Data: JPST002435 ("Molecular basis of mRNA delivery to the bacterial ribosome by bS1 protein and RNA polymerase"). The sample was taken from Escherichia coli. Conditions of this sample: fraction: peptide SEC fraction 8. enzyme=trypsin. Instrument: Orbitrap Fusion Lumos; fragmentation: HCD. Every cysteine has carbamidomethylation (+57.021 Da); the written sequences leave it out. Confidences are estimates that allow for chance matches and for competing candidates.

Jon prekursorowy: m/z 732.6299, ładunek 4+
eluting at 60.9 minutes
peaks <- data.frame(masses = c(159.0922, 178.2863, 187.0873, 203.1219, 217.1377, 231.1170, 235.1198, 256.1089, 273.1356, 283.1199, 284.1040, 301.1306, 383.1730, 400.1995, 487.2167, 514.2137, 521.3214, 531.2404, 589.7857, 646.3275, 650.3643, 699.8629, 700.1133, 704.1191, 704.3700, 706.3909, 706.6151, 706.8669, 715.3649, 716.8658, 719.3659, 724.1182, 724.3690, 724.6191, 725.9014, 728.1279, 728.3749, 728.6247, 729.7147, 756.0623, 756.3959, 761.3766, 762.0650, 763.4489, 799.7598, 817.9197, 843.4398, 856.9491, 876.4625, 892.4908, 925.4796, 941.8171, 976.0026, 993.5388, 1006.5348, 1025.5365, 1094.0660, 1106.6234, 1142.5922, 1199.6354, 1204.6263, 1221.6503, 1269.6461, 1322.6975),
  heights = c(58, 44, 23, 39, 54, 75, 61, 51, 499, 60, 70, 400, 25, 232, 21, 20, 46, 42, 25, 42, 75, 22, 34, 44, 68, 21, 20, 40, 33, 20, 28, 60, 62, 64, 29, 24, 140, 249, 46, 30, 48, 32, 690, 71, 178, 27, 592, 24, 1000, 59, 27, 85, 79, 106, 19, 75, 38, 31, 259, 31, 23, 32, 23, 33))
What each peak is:
- imm. W, 159.0922
- internal-VM-CO, 203.1219
- internal-VM, 231.1170
- internal-PH, 235.1198
- a(2), 273.1356
- b(2)-H2O, 283.1199
- b(2)-NH3, 284.1040
- b(2), 301.1306
- b(3)-NH3, 383.1730
- b(3), 400.1995
- b(4)-NH3, 514.2137
- y(4), 521.3214
- b(4), 531.2404
- y(5), 650.3643
- y(23)++++, 704.1191
- y(23)++++ M+1, 704.3700
- internal-PHVTHF, 719.3659
- y(12)++, 725.9014
- p-H2O++++, 728.1279
- p-NH3++++, 728.3749
- p-NH3++++ M+1, 728.6247
- y(18)+++, 729.7147
- y(19)+++, 762.0650
- y(6), 763.4489
- y(20)+++, 799.7598
- y(21)+++, 843.4398
- y(14)++, 856.9491
- y(22)+++, 876.4625
- y(7), 892.4908
- y(15)++, 925.4796
- y(16)++, 976.0026
- y(8), 993.5388
- y(17)++, 1025.5365
- y(18)++, 1094.0660
- y(9), 1106.6234
- y(19)++, 1142.5922
- y(10)-NH3, 1204.6263
- y(10), 1221.6503
- y(11), 1322.6975
Top candidate: NWVMIPHVTHFDKTDITELEAFRK
Certainty: high
Close rivals: none
PTMs: none
Elemental formula: C134H203N35O37S
Precursor mass error: +3.6 ppm
Intensity explained: 86%
Organism: Escherichia coli